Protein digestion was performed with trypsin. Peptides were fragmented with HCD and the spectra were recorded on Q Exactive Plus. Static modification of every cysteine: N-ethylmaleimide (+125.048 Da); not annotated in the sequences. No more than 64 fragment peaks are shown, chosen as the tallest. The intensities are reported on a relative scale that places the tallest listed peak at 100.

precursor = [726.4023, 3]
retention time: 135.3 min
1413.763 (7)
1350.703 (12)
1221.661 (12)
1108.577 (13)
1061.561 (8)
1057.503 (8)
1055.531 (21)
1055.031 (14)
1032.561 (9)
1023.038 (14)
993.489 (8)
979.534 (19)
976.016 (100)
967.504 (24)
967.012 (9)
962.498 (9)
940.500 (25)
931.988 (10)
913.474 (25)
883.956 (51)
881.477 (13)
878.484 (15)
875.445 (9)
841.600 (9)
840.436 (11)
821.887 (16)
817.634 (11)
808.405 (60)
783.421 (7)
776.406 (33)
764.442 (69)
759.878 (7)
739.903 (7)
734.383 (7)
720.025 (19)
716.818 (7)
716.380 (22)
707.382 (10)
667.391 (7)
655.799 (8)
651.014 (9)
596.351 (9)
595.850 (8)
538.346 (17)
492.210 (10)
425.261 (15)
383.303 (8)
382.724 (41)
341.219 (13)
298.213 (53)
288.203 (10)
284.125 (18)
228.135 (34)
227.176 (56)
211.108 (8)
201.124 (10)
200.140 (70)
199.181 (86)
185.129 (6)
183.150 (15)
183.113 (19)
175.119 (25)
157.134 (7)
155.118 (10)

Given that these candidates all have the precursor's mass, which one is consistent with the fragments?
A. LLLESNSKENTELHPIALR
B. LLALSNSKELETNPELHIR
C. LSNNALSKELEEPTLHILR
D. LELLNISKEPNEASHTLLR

Option: B; peptide: LLALSNSKELETNPELHIR.

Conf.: high
Labelled peaks: y1 at 175.119 | y2 at 288.203 | y3 at 425.261 | y4 at 538.346 | y5 at 667.391 | y6 at 764.442 | y6^2 at 382.724 | y7 at 878.484 | y8 at 979.534 | y9 at 1108.577 | y10 at 1221.661 | y11 at 1350.703 | y12^2 at 739.903 | y13^2 at 783.421 | y14^2 at 840.436 | y15^2 at 883.956 | y16^2 at 940.500 | y17^2 at 976.016 | y17^3 at 651.014 | y18^2 at 1032.561 | b2 at 227.176 | b3 at 298.213 | b13 at 1413.763 | b13^2 at 707.382 | y8-17 at 962.498 | y15-17^2 at 875.445 | y16-17^2 at 931.988 | y17-18^2 at 967.012 | y17-17^2 at 967.504 | a2 at 199.181 | int(LA-28) at 157.134 | int(LS-18) at 183.113 | int(LA) at 185.129 | int(LS) at 201.124